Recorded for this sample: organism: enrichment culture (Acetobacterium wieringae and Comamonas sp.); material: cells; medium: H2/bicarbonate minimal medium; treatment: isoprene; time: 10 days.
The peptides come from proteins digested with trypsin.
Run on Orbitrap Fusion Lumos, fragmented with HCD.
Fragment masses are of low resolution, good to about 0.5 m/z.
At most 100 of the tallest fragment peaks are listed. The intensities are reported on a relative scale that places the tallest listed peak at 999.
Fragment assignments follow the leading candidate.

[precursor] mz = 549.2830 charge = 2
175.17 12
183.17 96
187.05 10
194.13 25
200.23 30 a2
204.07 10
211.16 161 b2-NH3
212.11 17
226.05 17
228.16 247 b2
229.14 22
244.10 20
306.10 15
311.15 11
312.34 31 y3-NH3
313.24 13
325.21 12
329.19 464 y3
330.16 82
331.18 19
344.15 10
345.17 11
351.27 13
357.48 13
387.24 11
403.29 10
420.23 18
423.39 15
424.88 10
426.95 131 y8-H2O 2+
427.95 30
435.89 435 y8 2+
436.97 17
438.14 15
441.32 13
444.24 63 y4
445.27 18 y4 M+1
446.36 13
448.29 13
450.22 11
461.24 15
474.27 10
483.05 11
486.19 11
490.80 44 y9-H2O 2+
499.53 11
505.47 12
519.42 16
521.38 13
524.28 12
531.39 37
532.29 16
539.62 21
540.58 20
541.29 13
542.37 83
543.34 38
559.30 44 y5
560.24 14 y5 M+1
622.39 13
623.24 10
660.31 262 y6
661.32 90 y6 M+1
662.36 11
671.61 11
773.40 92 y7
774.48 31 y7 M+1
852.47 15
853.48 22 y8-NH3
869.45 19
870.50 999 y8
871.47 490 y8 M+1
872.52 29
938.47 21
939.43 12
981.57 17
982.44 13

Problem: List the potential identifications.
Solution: VQPLTDDPGR 99%

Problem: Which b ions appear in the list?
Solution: b2.

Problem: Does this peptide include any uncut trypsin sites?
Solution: Count: 0.